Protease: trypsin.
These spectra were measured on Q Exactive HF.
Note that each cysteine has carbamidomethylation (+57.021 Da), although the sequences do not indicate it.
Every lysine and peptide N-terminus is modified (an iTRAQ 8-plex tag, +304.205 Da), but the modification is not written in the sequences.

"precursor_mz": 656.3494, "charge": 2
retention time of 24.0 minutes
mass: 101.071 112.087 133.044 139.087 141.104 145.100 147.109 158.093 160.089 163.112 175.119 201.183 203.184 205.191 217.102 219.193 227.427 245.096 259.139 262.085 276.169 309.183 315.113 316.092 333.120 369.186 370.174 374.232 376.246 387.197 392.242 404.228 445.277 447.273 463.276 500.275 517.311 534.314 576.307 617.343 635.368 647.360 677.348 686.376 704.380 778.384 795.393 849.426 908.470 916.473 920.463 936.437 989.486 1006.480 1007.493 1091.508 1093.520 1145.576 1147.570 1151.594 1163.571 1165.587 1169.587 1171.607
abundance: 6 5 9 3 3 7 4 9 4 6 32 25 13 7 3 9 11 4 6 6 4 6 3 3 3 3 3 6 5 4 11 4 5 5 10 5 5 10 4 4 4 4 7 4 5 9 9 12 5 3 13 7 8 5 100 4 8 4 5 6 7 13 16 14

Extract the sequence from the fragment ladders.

The neutral mass of the precursor (m/z 656.3494, 2+) is 1310.684 Da.

Series: y; read from: C-terminus; start: water plus a proton (19.018):
y1 175.119: +156.101 = R
y2 276.169: +101.050 = T
y3 404.228: +128.059 = Q
y4 517.311: +113.083 = L/I
y5 677.348: +160.037 = C(+57.02)
y6 778.384: +101.036 = T
y7 849.426: +71.042 = A
y8 920.463: +71.037 = A
The whole peptide (MH+) lies 391.23 above the last y ion, matching S with the terminal +304.21

b series (read from the N-terminus; start 1.007, a proton):
b1 392.242: +391.235 = S with the terminal +304.21
b2 463.276: +71.034 = A
b3 534.314: +71.038 = A
b4 635.368: +101.054 = T
b5 795.393: +160.025 = C(+57.02)
b6 908.470: +113.077 = L/I
Last b ion to MH+ minus water: 385.21 = unidentified residues

The peptide comes out as SAATCLQTR, calculated mass 1310.692 Da. These steps cannot tell L from I.

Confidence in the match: secure
Peak labels: imm. Q at 101.071, imm. R-NH3 at 112.087, imm. C(cam) at 133.044, y1-NH3 at 158.093, y1 at 175.119, y2-NH3 at 259.139, y2 at 276.169, internal ATC-H2O at 315.113, internal ATC at 333.120, y3-NH3 at 387.197, b1 at 392.242, y3 at 404.228, b2-H2O at 445.277, b2 at 463.276, y4-NH3 at 500.275, y4 at 517.311, b3 at 534.314, b4 at 635.368, parent-H2O++ at 647.360, y5 at 677.348, y6 at 778.384, b5 at 795.393, y7 at 849.426, b6 at 908.470, y8 at 920.463